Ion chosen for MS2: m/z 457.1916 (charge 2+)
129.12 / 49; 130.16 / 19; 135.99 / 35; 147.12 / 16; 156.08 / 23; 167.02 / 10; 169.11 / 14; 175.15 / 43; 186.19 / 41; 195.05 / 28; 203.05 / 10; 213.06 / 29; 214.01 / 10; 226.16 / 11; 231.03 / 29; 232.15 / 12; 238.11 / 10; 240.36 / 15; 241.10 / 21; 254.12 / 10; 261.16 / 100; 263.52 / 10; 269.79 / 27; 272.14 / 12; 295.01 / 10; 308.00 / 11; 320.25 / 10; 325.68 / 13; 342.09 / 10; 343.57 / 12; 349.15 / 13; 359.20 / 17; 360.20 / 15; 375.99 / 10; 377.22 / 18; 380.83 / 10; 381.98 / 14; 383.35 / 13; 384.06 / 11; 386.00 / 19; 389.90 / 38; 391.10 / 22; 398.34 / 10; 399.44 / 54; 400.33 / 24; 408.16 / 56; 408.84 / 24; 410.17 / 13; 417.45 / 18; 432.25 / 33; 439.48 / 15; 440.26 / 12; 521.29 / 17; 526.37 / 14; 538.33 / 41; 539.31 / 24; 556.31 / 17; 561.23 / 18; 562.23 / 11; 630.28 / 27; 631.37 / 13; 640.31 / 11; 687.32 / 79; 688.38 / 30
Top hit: KGS(+79.97)EGAER, 99%
Explained intensity: 26%
Protein match: Protein PRRC2B (Prrc2b, Q7TPM1)
Protein positions: 1068-1075
Species: Mus musculus
Order taken from the database: K1-G2, G5-E7
Peaks accounted for: 175.15 is y1, 432.25 is y4, 561.23 is y5, 186.19 is b2, 630.28 is y6-H3PO4, 687.32 is y7-H3PO4, 169.11 is b2-NH3, 521.29 is b5-H2O, 408.16 is parent-H3PO4++, 631.37 is y6-H3PO4 isotope, 688.38 is y7-H3PO4 isotope

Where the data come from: The sample derives from Mus musculus. Analysis was carried out on Orbitrap Fusion Lumos. Fragment masses are of low resolution, good to about 0.5 m/z.